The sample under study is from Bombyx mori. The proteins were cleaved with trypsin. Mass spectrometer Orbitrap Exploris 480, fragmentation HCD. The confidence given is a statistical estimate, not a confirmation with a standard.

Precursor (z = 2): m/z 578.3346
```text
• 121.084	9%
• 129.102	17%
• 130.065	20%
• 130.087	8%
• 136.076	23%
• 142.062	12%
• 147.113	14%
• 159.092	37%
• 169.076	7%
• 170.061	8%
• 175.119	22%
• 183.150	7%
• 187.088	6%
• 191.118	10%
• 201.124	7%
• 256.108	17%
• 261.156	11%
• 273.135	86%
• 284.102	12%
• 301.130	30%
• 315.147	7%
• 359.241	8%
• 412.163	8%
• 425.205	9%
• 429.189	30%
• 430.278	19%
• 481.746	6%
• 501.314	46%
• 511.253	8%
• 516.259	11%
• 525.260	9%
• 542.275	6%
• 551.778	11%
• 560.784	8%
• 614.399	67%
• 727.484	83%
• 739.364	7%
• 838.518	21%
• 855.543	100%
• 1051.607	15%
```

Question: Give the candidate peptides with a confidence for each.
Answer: {"NWQLLAAALR": 0.99}

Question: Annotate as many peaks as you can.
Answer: y1 = 175.12, y3 = 359.24, y4 = 430.28, y5 = 501.31, y6 = 614.40, y7 = 727.48, y8 = 855.54, b2 = 301.13, b3 = 429.19, b4 = 542.28, y8-17 = 838.52, b2-17 = 284.10, b3-17 = 412.16, a2 = 273.14, internal-WQ = 315.15, imm W = 159.09

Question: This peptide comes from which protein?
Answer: Uncharacterized protein (A0A8R2C9S3), residues 731 to 740 (not unique: other genes encoding it, 2).

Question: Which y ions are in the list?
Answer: y1, y3, y4, y5, y6, y7 and y8.